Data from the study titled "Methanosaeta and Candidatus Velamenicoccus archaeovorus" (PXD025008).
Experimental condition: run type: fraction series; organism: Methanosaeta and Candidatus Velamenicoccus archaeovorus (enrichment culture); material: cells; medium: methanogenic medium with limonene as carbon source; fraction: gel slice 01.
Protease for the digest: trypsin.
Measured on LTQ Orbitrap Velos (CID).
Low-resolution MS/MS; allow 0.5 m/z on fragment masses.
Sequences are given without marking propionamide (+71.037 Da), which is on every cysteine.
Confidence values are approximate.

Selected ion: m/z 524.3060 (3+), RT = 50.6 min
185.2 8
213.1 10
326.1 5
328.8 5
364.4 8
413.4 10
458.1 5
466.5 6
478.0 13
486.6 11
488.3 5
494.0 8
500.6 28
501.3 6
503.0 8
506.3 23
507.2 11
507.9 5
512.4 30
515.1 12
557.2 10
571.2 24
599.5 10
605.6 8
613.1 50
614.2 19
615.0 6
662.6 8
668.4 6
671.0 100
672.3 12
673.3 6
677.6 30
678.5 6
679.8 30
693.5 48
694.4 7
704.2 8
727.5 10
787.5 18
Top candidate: VLLSSVGQDTPILTK - 99%
Elemental formula: C70H123N17O23; Calculated mass: 1569.8978 Da; Precursor error: -1.0 ppm; Explained intensity: 46%; Precursor neutral mass: 1569.896 Da
Assigned peaks:
a2: 185.2
b2: 213.1
b3: 326.1
b7^2: 328.8
b4: 413.4
y8^2: 458.1
y9-H2O^2: 478.0
y9^2: 486.6
b10^2 or b5: 500.6
b6: 599.5
b13^2: 662.6
y13-H2O^2: 671.0
y6: 672.3
y6 iso1: 673.3
y13^2: 679.8
y14-H2O^2: 727.5
y7: 787.5